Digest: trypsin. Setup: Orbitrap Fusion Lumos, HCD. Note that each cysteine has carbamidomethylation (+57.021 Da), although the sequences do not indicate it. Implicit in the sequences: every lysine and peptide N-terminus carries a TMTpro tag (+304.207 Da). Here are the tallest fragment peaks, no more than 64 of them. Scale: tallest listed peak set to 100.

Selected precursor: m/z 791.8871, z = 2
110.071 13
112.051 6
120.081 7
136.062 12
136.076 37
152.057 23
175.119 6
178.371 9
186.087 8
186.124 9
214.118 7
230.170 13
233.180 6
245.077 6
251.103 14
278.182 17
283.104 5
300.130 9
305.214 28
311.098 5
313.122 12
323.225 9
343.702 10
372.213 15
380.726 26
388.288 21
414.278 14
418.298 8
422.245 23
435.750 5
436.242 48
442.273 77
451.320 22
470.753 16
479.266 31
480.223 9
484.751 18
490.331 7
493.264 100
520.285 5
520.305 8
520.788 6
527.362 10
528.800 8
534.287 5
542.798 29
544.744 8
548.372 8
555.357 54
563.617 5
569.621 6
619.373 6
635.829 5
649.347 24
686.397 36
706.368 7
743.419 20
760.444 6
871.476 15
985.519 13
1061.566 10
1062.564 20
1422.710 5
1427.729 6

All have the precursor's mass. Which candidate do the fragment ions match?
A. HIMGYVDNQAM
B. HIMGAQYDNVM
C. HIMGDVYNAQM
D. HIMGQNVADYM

HIMGQNVADYM (D).

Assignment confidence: firm, 99%
Annotation:
mz,ion
110.07,H immonium
136.08,Y immonium
186.09,internal-GQ
186.12,internal-NV-CO
214.12,internal-NV
300.13,internal-GQN
305.21,intact tag
313.12,y2
414.28,a1
436.24,b5^2
442.27,b1
484.75,b6-NH3^2
493.26,b6^2
527.36,a2
534.29,b7-NH3^2
542.80,b7^2
555.36,b2
635.83,b9^2
686.40,b3
743.42,b4
871.48,b5
985.52,b6